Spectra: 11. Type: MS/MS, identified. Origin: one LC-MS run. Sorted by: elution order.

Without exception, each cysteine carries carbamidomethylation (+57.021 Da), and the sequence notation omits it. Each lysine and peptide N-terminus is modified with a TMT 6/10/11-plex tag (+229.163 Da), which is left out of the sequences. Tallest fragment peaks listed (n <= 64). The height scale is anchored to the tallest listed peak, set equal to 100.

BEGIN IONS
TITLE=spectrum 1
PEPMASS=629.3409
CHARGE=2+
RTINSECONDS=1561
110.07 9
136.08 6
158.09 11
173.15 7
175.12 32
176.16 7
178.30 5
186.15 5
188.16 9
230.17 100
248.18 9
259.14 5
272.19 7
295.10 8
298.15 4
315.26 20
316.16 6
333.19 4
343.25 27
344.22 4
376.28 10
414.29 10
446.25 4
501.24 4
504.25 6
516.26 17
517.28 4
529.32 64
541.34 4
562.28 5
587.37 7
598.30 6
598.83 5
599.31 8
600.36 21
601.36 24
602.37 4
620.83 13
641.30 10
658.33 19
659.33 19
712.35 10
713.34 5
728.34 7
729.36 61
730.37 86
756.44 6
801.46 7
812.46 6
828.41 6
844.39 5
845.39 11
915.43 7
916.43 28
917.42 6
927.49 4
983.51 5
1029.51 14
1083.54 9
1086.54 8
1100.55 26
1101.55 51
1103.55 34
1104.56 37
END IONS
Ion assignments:
158.09,y1-NH3
175.12,y1
230.17,whole tag
259.14,y2-NH3
315.26,a1
316.16,y3-NH3
333.19,y3
343.25,b1
414.29,b2
504.25,y6
529.32,b3
600.36,b4
641.30,y8-NH3
658.33,y8
729.36,y9
844.39,y10
915.43,y11
Call: LADAPGGGGGTR
Estimated confidence: 99%
Modified residues: only the fixed ones
Theoretical neutral mass: 1256.6676 Da
Peptide ends: one end was not made by the enzyme
Residues the ladder does not order: P5-G6, G10-T11

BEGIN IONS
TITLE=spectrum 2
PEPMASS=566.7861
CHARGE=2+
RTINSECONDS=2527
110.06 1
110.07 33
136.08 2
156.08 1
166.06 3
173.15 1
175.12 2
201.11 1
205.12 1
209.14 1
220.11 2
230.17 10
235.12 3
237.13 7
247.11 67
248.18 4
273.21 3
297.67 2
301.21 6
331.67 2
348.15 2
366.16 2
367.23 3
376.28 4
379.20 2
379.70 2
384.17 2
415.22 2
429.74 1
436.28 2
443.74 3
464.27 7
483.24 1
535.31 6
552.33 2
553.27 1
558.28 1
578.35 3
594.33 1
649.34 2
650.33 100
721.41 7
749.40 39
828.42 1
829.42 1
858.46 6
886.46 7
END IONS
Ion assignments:
110.07,imm H
136.08,imm Y
209.14,int(VH-CO)
230.17,whole tag
235.12,int(HP)
237.13,int(VH)
247.11,y2
273.21,a1
301.21,b1
366.16,y3-H2O
384.17,y3
436.28,a2
443.74,b6(2+)
464.27,b2
483.24,y4
535.31,b3
650.33,b4
721.41,a5
749.40,b5
858.46,a6
886.46,b6
Call: AYADVHPM
Estimated confidence: 99%
Modified residues: only the fixed ones
Theoretical neutral mass: 1131.5586 Da
Peptide ends: one end was not made by the enzyme
Residues the ladder does not order: P7-M8

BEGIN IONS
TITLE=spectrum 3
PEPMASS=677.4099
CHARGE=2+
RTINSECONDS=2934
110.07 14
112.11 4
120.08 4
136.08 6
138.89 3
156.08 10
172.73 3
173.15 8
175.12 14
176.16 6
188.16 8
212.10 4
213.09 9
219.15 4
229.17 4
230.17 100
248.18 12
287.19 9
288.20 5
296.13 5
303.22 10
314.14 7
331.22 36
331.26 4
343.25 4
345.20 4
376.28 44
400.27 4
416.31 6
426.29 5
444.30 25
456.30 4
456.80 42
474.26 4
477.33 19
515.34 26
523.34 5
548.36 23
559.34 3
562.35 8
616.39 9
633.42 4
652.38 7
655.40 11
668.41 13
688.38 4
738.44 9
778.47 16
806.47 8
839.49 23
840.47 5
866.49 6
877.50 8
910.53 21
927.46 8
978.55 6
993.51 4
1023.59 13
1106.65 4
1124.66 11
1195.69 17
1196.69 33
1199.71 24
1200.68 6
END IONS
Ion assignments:
230.17,whole tag
303.22,a1
331.22,b1
376.28,y1
416.31,a2
426.29,b2-H2O
444.30,b2
477.33,y2
515.34,b3
548.36,y3
616.39,b4
668.41,prec-H2O(2+)
738.44,y4
778.47,a5
806.47,b5
839.49,y5
877.50,b6
910.53,y6
978.55,b7
Call: TLATW[Trp->Kynurenin]ATK
Estimated confidence: 90%
Modified residues: oxidation to kynurenine on W5
Theoretical neutral mass: 1352.8069 Da
Residues the ladder does not order: none

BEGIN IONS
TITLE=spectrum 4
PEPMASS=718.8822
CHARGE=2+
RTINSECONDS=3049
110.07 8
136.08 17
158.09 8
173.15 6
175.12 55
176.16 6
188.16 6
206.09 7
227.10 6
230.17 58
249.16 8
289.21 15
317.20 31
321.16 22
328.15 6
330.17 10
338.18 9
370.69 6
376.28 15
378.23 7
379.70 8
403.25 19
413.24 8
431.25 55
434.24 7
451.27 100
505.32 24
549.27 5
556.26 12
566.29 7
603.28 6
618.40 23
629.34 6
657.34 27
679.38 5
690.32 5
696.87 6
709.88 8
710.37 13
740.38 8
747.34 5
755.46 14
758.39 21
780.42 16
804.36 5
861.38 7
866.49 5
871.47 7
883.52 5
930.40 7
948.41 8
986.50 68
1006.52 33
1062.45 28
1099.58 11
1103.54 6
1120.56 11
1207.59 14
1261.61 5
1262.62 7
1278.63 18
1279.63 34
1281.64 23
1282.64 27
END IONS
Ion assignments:
136.08,imm Y
158.09,y1-NH3
175.12,y1
227.10,int(PE)
230.17,whole tag
289.21,a1
317.20,b1
321.16,y2-NH3
328.15,int(PET)
330.17,int(TLD)
338.18,y2
403.25,a2
413.24,b2-H2O
431.25,b2
434.24,y3-NH3
451.27,y3
549.27,y4-NH3
556.26,int(PETLD)
566.29,y4
629.34,a4
657.34,b4
679.38,y5
709.88,prec-H2O(2+)
710.37,prec-NH3(2+)
740.38,b5-H2O
758.39,b5
780.42,y6
871.47,b6
986.50,b7
1006.52,y8
1099.58,b8
1103.54,y9-NH3
1120.56,y9
Call: SNPETLDLYR
Estimated confidence: 99%
Modified residues: only the fixed ones
Theoretical neutral mass: 1435.7510 Da
Peptide ends: one end was not made by the enzyme
Residues the ladder does not order: P3-E4

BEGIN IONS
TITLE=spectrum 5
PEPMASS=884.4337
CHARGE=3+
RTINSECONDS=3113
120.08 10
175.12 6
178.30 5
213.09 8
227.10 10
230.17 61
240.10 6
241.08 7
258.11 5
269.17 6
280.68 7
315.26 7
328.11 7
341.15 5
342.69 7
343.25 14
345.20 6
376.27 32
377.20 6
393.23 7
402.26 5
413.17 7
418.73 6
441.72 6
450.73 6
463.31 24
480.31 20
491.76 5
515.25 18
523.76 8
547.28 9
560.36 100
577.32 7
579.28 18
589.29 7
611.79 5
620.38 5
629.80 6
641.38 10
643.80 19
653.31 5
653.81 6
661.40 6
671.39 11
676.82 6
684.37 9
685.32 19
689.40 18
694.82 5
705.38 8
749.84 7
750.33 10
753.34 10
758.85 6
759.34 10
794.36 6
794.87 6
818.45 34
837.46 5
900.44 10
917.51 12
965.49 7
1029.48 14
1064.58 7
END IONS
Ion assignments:
120.08,imm F
227.10,int(EP)
230.17,whole tag
240.10,int(EQ-H2O)
258.11,int(EQ)
269.17,b3(2+)
280.68,y3(2+)
315.26,a1
342.69,b4(2+)
343.25,b1
376.27,y1
377.20,b5-H2O(2+)
441.72,b6-H2O(2+)
450.73,b6(2+)
463.31,y2
480.31,b2
515.25,b7(2+)
560.36,y3
579.28,b8(2+)
643.80,b9(2+)
671.39,y4-H2O
684.37,b4
685.32,b10-H2O(2+)
689.40,y4
749.84,b11-H2O(2+)
750.33,b11-NH3(2+)
758.85,b11(2+)
794.36,b12(2+)
818.45,y5
900.44,b6
917.51,y6
965.49,b7-CH4SO
1029.48,b7
1064.58,y7
Call: LHGM[Oxidation]SEEQETEAFVEEPSK
Estimated confidence: 99%
Modified residues: oxidation on M4
Theoretical neutral mass: 2650.2838 Da
Peptide ends: one end was not made by the enzyme
Residues the ladder does not order: S5-E6, T10-E11

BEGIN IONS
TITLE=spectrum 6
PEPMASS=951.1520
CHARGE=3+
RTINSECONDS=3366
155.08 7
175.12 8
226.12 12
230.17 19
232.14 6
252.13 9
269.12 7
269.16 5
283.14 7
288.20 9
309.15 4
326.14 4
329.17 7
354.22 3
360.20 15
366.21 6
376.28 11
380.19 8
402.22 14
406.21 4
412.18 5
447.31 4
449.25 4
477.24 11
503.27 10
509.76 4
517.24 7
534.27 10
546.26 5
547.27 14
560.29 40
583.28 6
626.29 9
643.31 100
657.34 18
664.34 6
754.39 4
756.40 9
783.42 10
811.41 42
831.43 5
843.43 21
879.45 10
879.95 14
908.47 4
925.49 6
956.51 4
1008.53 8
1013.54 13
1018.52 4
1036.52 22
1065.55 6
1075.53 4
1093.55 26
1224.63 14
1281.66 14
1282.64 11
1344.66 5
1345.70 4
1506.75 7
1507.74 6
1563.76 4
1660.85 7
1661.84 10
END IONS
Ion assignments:
155.08,int(GP)
175.12,y1
226.12,int(PQ)
230.17,whole tag
232.14,y2
252.13,int(GPP)
269.12,int(GPN)
283.14,int(GPQ)
309.15,int(GPPG)
326.14,int(GPNG)
360.20,y3
380.19,int(PGPQ)
402.22,b2
412.18,int(PGEQ)
477.24,int(PPGPQ)
503.27,b3
534.27,int(PPGPQG)
546.26,y5
560.29,b4
626.29,y6-NH3
643.31,y6
657.34,b5
754.39,b6
756.40,y7
783.42,a7
811.41,b7
843.43,y8
879.45,y18(2+)
879.95,y18(2+) isotope
908.47,b8
956.51,y9
1008.53,a9
1013.54,y10
1018.52,b9-H2O
1036.52,b9
1065.55,a10
1075.53,b10-H2O
1093.55,b10
1224.63,y12
1281.66,y13
1282.64,y27(2+)
1344.66,b13
1506.75,y15
1660.85,y17
Call: GDTGPPGPQGPPGPQGPNGLSIPGEQGR with an M+1 precursor
Estimated confidence: 99%
Modified residues: only the fixed ones
Theoretical neutral mass: 2849.4259 Da
Residues the ladder does not order: P12-G13, P14-Q15, P17-N18, G24-E25

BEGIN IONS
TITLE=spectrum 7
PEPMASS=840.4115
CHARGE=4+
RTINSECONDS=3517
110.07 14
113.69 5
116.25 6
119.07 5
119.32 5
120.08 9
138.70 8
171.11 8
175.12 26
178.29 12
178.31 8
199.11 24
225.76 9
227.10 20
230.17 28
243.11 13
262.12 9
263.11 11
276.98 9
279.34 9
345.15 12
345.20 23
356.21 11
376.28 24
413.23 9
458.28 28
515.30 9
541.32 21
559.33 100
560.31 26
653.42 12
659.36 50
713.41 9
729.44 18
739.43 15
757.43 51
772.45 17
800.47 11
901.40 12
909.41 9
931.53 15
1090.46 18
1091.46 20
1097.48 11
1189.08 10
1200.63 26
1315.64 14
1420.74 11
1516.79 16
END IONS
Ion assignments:
110.07,imm H
120.08,imm F
171.11,int(TP-CO)
175.12,y1
199.11,int(TP)
227.10,int(PE)
230.17,whole tag
243.11,int(NQ)
345.20,b1
413.23,y3
458.28,b2
541.32,b3-H2O
559.33,b3
659.36,y5
729.44,a5
739.43,b5-H2O
757.43,b5
772.45,y6
1200.63,y10
1315.64,y11
Call: DLTPTPESSGSFQEHTVDGENQIVFTHR with an M+1 precursor
Estimated confidence: 90%
Modified residues: only the fixed ones
Theoretical neutral mass: 3356.6112 Da
Residues the ladder does not order: P4-T5, P6-V17, G19-Q22, V24-F25, T26-H27

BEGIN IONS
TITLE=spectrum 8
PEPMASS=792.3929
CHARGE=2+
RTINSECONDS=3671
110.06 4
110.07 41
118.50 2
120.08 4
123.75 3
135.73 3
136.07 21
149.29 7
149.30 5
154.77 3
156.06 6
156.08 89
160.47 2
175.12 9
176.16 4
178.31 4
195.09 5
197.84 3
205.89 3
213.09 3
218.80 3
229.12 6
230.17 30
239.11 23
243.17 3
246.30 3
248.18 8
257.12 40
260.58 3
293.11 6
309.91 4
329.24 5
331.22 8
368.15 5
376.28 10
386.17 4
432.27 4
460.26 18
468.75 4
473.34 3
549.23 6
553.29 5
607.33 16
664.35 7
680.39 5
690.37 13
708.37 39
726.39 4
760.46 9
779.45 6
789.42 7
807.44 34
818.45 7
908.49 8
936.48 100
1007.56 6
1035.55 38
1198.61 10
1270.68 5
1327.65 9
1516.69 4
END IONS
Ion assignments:
110.07,imm H
120.08,imm F
136.07,imm Y
156.08,y1
229.12,int(VE)
230.17,whole tag
239.11,y2-H2O
257.12,y2
293.11,int(YE)
331.22,b1
368.15,y3-H2O
386.17,y3
460.26,b2
549.23,y4
607.33,b3
690.37,b4-H2O
708.37,b4
779.45,a5
789.42,b5-H2O
807.44,b5
908.49,a6
936.48,b6
1007.56,a7
1035.55,b7
1198.61,b8
1327.65,b9
Call: TEFTVEVYETH
Estimated confidence: 99%
Modified residues: only the fixed ones
Theoretical neutral mass: 1582.7718 Da
Peptide ends: one end was not made by the enzyme
Residues the ladder does not order: none

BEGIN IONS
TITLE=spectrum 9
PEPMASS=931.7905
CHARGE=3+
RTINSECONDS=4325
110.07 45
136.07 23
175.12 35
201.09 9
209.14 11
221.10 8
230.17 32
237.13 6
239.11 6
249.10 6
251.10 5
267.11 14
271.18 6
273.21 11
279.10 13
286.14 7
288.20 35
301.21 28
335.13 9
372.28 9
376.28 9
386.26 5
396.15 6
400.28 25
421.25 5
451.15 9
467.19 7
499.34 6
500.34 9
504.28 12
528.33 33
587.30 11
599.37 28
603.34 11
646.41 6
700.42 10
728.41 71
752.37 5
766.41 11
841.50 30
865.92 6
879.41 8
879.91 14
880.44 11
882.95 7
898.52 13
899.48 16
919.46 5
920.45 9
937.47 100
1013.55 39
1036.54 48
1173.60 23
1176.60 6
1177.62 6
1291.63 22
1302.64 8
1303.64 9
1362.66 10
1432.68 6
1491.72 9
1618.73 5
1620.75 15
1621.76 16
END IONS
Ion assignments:
110.07,imm H
136.07,imm Y
175.12,y1
201.09,int(AE)
209.14,int(HV-CO)
230.17,whole tag
237.13,int(HV)
239.11,int(EH-CO)
249.10,int(EH-H2O)
251.10,int(DY-CO)
267.11,int(EH)
271.18,y2-NH3
273.21,a1
279.10,int(DY)
286.14,int(LGD)
288.20,y2
301.21,b1
335.13,int(GNY)
372.28,a2
396.15,int(EEH)
400.28,b2
451.15,int(GDYD)
467.19,int(AEEH)
500.34,a3
504.28,y4
528.33,b3
587.30,y10(2+)
599.37,b4
603.34,y5
700.42,a5
728.41,b5
766.41,y6
841.50,b6
879.41,b14(2+)
879.91,b14(2+) isotope
880.44,y7
898.52,b7
919.46,y8-H2O
920.45,y8-NH3
937.47,y8
1013.55,b8
1036.54,y9
1173.60,y10
1176.60,b9
1177.62,b9 isotope
1291.63,b10
1302.64,y11
1303.64,y11 isotope
1362.66,b11
1491.72,b12
1620.75,b13
1621.76,b13 isotope
Call: AVQAELGDYDAEEHVGNYVSELR
Estimated confidence: 99%
Modified residues: only the fixed ones
Theoretical neutral mass: 2792.3456 Da
Peptide ends: one end was not made by the enzyme
Residues the ladder does not order: S20-E21

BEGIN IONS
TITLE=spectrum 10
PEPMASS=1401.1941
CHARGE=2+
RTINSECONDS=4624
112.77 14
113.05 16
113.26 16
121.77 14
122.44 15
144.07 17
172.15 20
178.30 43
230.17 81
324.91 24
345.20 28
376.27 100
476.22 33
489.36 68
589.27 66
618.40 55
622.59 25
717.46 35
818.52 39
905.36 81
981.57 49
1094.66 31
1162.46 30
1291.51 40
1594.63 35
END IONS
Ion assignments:
230.17,whole tag
345.20,b1
376.27,y1
489.36,y2
589.27,b3
618.40,y3
717.46,y4
818.52,y5
905.36,b6
981.57,y6
1094.66,y7
1162.46,b8
1291.51,b9
Call: DEDNSDEQESSGAIIYTVELK with an M+1 precursor
Estimated confidence: 99%
Modified residues: only the fixed ones
Theoretical neutral mass: 2799.3704 Da
Residues the ladder does not order: E2-D3, N4-D6, E7-Q8, S10-I14

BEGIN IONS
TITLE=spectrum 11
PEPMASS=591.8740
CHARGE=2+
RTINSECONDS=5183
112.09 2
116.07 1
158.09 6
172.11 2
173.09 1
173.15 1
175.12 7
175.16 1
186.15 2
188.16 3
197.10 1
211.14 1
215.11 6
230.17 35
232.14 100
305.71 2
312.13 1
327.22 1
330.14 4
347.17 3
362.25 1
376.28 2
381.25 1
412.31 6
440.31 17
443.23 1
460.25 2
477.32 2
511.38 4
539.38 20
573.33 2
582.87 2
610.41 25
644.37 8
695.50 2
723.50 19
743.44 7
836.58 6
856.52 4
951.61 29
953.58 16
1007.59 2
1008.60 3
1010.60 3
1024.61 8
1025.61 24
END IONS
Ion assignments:
112.09,imm R-NH3
158.09,y1-NH3
175.12,y1
215.11,y2-NH3
230.17,whole tag
232.14,y2
327.22,b1
330.14,y3-NH3
347.17,y3
412.31,a2
440.31,b2
443.23,y4-NH3
460.25,y4
511.38,a3
539.38,b3
573.33,y5
582.87,prec-H2O(2+)
610.41,b4
644.37,y6
695.50,a5
723.50,b5
743.44,y7
836.58,b6
856.52,y8
951.61,b7
Call: PLVALLDGR
Estimated confidence: 99%
Modified residues: only the fixed ones
Theoretical neutral mass: 1181.7335 Da
Residues the ladder does not order: none

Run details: Species in the dataset: Homo sapiens and Mus musculus. Recorded for this sample: method: TMT isobaric labelling, high pH reversed-phase fractionation, nanoLC-MS/MS DDA; fraction: fraction 7. The protein sample was treated with trypsin for digestion. Spectra were acquired by HCD fragmentation.